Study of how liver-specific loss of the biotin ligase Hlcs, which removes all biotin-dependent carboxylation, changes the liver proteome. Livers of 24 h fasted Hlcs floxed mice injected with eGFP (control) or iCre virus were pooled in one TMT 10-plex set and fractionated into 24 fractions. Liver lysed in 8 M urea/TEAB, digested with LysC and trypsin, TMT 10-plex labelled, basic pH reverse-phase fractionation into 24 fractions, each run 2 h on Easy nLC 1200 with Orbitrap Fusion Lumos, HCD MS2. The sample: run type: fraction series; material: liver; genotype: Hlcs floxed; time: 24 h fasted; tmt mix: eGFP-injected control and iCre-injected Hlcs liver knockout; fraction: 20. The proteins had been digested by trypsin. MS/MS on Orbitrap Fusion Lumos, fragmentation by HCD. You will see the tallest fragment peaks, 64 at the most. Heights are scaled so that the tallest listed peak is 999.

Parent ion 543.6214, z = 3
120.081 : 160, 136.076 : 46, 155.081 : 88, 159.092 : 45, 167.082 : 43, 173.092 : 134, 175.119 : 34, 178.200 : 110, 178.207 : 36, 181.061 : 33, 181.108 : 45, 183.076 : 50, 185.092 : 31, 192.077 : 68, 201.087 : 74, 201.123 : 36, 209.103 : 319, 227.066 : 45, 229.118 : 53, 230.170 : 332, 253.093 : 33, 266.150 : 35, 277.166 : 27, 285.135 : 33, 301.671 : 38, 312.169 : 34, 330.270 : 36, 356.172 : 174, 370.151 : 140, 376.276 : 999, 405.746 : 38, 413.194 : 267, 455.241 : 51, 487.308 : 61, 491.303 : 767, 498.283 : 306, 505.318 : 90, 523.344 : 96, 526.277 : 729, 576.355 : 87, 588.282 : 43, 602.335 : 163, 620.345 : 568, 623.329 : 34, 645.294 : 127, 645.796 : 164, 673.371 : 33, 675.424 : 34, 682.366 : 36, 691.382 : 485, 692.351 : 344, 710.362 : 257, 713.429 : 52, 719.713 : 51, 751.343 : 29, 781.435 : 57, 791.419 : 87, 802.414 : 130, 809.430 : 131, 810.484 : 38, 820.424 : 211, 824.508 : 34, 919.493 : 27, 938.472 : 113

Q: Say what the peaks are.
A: 376.276 -> y1, 491.303 -> y2, 620.345 -> y3, 691.382 -> y4, 820.424 -> y5, 919.493 -> y6, 209.103 -> b2, 356.172 -> b3, 413.194 -> b4, 526.277 -> b5, 623.329 -> b6, 312.169 -> b6^2+, 710.362 -> b7, 809.430 -> b8, 938.472 -> b9, 602.335 -> y3-H2O, 301.671 -> y3-H2O^2+, 673.371 -> y4-H2O, 802.414 -> y5-H2O, 692.351 -> b7-H2O, 791.419 -> b8-H2O, 181.108 -> a2, 498.283 -> a5, 682.366 -> a7, 781.435 -> a8, 167.082 -> internal-PS-H2O, 173.092 -> internal-EA-CO, 183.076 -> internal-EA-H2O, 185.092 -> internal-PS, 201.087 -> internal-EA, 201.123 -> internal-VE-CO, 229.118 -> internal-VE, 285.135 -> internal-HF, 455.241 -> internal-HFGL, 120.081 -> Imm-F, 230.170 -> intact tag

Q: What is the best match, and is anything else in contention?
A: AHFGLPSVEAEDK(tmt), near certain, 99%

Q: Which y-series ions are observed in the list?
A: y1, y2, y3, y4, y5 and y6.